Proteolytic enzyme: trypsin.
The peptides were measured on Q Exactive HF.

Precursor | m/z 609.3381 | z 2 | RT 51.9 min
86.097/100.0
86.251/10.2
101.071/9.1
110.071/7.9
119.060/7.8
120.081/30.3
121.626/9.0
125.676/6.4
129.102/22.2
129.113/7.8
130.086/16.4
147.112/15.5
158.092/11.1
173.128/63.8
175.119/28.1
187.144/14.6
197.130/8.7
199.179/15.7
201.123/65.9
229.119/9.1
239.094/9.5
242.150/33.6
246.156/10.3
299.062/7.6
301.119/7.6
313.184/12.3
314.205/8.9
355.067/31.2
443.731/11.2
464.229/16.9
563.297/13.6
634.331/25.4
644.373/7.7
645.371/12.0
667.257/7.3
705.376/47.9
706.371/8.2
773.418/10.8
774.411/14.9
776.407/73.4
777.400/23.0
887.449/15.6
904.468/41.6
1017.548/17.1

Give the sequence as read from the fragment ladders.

Precursor m/z = 609.3381, charge = 2+, neutral mass = 1216.662 Da.

y series read C-terminus first; origin at water plus a proton (19.018):
y1 175.119: +156.101 = R
y2 246.156: +71.037 = A
y4 464.229: +218.073 = a mass that would fit A + M(+15.99), or M + S
y5 563.297: +99.068 = V
y6 634.331: +71.034 = A
y7 705.376: +71.045 = A
y8 776.407: +71.031 = A
y9 904.468: +128.061 = Q
y10 1017.548: +113.080 = L/I
Intact peptide (MH+) less the final y ion: 200.12 = a mass that would fit L/I + S, or T + V

Reading the b ions from the N-terminus, with a proton (1.007) as the start:
b2 201.123: +200.116 = a mass that would fit L/I + S, or T + V
b3 314.205: +113.082 = L/I

Sequence with mass gaps: (200.116 Da)LQAAAV(218.073 Da)AR. Mass does not tell L from I, so L stands for either.

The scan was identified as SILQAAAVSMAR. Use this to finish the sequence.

SI weighs 200.116, for the gap of 200.116.
SM weighs 218.073, for the gap of 218.073.
Whole peptide: calculated 1216.660 Da, measured 1216.662.

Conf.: 99%
Peak annotations:
| m/z | ion |
|---|---|
| 86.097 | immonium L/I |
| 101.071 | immonium Q |
| 129.113 | immonium R |
| 158.092 | y1-NH3 |
| 173.128 | a2 |
| 175.119 | y1 |
| 201.123 | b2 |
| 242.150 | internal LQ |
| 246.156 | y2 |
| 313.184 | internal LQA |
| 314.205 | b3 |
| 443.731 | y9-H2O++ |
| 464.229 | y4 |
| 563.297 | y5 |
| 634.331 | y6 |
| 705.376 | y7 |
| 776.407 | y8 |
| 887.449 | y9-NH3 |
| 904.468 | y9 |
| 1017.548 | y10 |